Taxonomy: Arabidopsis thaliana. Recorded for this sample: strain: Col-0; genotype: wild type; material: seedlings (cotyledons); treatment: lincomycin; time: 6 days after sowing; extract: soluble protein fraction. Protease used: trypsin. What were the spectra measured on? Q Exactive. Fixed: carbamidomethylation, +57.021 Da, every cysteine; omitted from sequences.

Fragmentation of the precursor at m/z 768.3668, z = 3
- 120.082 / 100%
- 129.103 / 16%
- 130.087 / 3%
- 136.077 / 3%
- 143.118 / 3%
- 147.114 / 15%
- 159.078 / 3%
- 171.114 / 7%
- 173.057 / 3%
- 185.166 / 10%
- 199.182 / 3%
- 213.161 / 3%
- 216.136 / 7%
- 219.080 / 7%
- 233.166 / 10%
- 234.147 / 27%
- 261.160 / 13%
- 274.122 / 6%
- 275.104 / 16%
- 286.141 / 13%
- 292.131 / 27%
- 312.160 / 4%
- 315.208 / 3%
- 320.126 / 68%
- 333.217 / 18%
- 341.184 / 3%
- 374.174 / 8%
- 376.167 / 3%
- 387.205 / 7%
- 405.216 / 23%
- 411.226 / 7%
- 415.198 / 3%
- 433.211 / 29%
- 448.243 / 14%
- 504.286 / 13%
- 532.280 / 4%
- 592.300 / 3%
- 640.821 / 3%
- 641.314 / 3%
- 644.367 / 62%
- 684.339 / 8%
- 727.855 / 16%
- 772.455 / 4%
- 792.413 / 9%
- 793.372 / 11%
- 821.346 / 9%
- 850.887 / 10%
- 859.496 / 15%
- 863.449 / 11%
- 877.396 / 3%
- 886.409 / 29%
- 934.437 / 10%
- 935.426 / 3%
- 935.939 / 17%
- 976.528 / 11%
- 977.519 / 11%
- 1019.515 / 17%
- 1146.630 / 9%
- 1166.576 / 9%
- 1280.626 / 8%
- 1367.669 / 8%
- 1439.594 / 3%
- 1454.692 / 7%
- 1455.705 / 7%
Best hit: N[Deamidated]GFLVADMSSNFCSKPVDVSK (0.98)
Modifications: deamidation on N1; Formula: C99H155N25O34S2; Monoisotopic mass: 2302.0610 Da; Share of listed intensity explained: 85%; Bonds covered: 18 of 20; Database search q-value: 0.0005
Annotation: 147.114 = y(1) +K, 234.147 = y(2) +S, 333.217 = y(3) +V, 448.243 = y(4) +D, 644.367 = y(6) +PV, 772.455 = y(7) +K, 859.496 = y(8) +S, 1019.515 = y(9) +C, 1166.576 = y(10) +F, 1280.626 = y(11) +N, 640.821 = y(11)^2, 1367.669 = y(12) +S, 684.339 = y(12)^2, 1454.692 = y(13) +S, 727.855 = y(13)^2, 793.372 = y(14)^2 +M, 850.887 = y(15)^2 +D, 886.409 = y(16)^2 +A, 935.939 = y(17)^2 +V, 173.057 = b(2) +N[Deamidated]G, 320.126 = b(3) +F, 433.211 = b(4) +L, 532.280 = b(5) +V, 129.103 = y(1)-H2O, 130.087 = y(1)-NH3, 216.136 = y(2)-H2O, 315.208 = y(3)-H2O, 877.396 = y(16)-H2O^2, 415.198 = b(4)-H2O, 821.346 = b(15)-H2O^2, 292.131 = a(3), 405.216 = a(4), 504.286 = a(5), 143.118 = int(VA-CO), 171.114 = int(VA), 185.166 = int(LV-CO), 213.161 = int(LV), 219.080 = int(MS), 233.166 = int(FL-CO), 261.160 = int(FL), 286.141 = int(VAD), 312.160 = int(PVD), 376.167 = int(CSK), 411.226 = int(PVDV), 120.082 = Imm-F, 1455.705 = y(13) isotope